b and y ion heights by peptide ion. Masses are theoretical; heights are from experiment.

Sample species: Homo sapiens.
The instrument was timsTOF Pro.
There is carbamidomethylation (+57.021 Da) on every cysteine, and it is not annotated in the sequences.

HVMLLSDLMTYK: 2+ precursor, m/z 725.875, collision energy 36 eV
237.1346 [81%] [b2]  368.1751 [69%] [b3]  481.2592 [91%] [b4]
542.2643 [100%] [y4]  594.3432 [63%] [b5]  655.3484 [63%] [y5]
681.3752 [45%] [b6]  770.3753 [84%] [y6]  796.4022 [15%] [b7]
857.4073 [51%] [y7]  909.4863 [38%] [b8]  970.4914 [53%] [y8]
1083.5754 [49%] [y9]  1214.6160 [50%] [y10]  1313.6843 [48%] [y11]

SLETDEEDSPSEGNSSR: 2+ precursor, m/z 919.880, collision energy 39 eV
520.2474 [97%] [y5]  649.2900 [46%] [y6]  675.2832 [96%] [b6]
804.3257 [100%] [b7]  833.3748 [60%] [y8]  919.3527 [87%] [b8]
920.4068 [96%] [y9]  1035.4337 [54%] [y10]  1164.4763 [56%] [y11]
1319.5121 [78%] [b12]  1408.5459 [81%] [y13]  1509.5935 [63%] [y14]

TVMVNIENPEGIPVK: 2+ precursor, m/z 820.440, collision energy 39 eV
332.1638 [100%] [b3]  343.2340 [64%] [y3]  431.2323 [43%] [b4]
456.3181 [22%] [y4]  513.3395 [52%] [y5]  545.2752 [59%] [b5]
642.3821 [23%] [y6]  658.3593 [31%] [b6]  739.4349 [65%] [y7]
787.4019 [19%] [b7]  853.4778 [39%] [y8]  901.4448 [35%] [b8]
982.5204 [100%] [y9]  998.4976 [5%] [b9]  1095.6045 [28%] [y10]
1209.6473 [90%] [y11]  1297.6456 [23%] [b12]  1308.7158 [44%] [y12]
1439.7562 [17%] [y13]

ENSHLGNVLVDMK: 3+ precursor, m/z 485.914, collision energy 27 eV
246.6280 [4%] [y4^2]  278.1533 [100%] [y2]  393.1802 [51%] [y3]
492.2487 [31%] [y4]  605.3327 [28%] [y5]  638.2892 [24%] [b6]
752.3322 [27%] [b7]  851.4006 [10%] [b8]

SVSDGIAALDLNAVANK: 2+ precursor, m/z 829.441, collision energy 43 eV
274.1397 [38%] [b3]  332.1928 [50%] [y3]  389.1667 [100%] [b4]
431.2613 [31%] [y4]  446.1881 [99%] [b5]  502.2984 [27%] [y5]
559.2722 [27%] [b6]  616.3413 [40%] [y6]  630.3093 [23%] [b7]
701.3464 [22%] [b8]  729.4254 [47%] [y7]  814.4305 [41%] [b9]
844.4523 [63%] [y8]  957.5364 [36%] [y9]  1028.5735 [15%] [y10]
1099.6106 [34%] [y11]  1212.6947 [27%] [y12]  1269.7162 [30%] [y13]
1471.7751 [22%] [y15]

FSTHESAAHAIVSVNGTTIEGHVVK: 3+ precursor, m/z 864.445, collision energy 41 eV
473.2143 [23%] [b4]  484.7147 [100%] [b9^2]  520.2332 [69%] [b10^2]
539.3300 [39%] [y5]  576.7753 [48%] [b11^2]  626.3094 [32%] [b12^2]
668.3726 [24%] [y6]  669.8255 [49%] [b13^2]  831.3632 [18%] [b8]
855.4157 [32%] [b17^2]  882.5043 [31%] [y8]  952.0234 [43%] [y19^2]
968.4221 [11%] [b9]  1039.4592 [8%] [b10]  1040.5735 [30%] [y10]
1060.0608 [26%] [y21^2]  1124.0431 [21%] [b22^2]  1152.5432 [4%] [b11]
1154.6165 [24%] [y11]  1223.1115 [36%] [b24^2]  1253.6848 [20%] [y12]
1340.7168 [13%] [y13]  1439.7853 [36%] [y14]

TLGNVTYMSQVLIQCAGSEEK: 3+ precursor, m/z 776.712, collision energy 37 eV
386.2034 [59%] [b4]  405.1980 [38%] [y3]  485.2718 [100%] [b5]
492.2300 [44%] [y4]  511.2346 [43%] [y9^2]  549.2515 [58%] [y5]
586.3195 [21%] [b6]  620.2886 [77%] [y6]  681.3401 [50%] [y12^2]
749.3828 [50%] [b7]  780.3193 [28%] [y7]  880.4233 [31%] [b8]
908.3778 [56%] [y8]  922.4319 [38%] [y16^2]  967.4553 [58%] [b9]
1021.4619 [38%] [y9]  1057.4983 [40%] [y19^2]  1095.5139 [27%] [b10]
1134.5459 [50%] [y10]  1194.5824 [31%] [b11]  1233.6144 [10%] [y11]
1307.6664 [21%] [b12]  1420.7505 [50%] [b13]  1448.7050 [25%] [y13]
1579.7455 [10%] [y14]

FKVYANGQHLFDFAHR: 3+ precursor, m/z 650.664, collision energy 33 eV
312.1779 [37%] [y2]  375.2391 [38%] [b3]  521.7645 [42%] [y8^2]
530.2834 [47%] [y4]  538.3024 [39%] [b4]  579.8063 [31%] [b10^2]
609.3395 [26%] [b5]  645.3104 [25%] [y5]  671.3260 [100%] [y11^2]
706.8445 [41%] [y12^2]  710.8541 [30%] [b12^2]  784.3882 [58%] [b13^2]
788.3762 [36%] [y13^2]  792.3787 [93%] [y6]  837.9104 [50%] [y14^2]
888.4363 [17%] [b15^2]  901.9579 [70%] [y15^2]  905.4628 [29%] [y7]
1042.5217 [58%] [y8]  1045.5214 [24%] [b9]

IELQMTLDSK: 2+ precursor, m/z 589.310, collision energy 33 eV
349.1718 [71%] [y3]  563.3035 [71%] [y5]  694.3440 [42%] [y6]
822.4026 [100%] [y7]  935.4866 [76%] [y8]  1064.5293 [43%] [y9]

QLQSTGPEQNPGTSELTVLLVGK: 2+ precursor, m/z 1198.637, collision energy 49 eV
370.2085 [63%] [b3]  416.2867 [100%] [y4]  457.2405 [41%] [b4]
529.3708 [84%] [y5]  558.2882 [45%] [b5]  841.4050 [59%] [b8]
1083.5065 [27%] [b10]  1313.7675 [51%] [y13]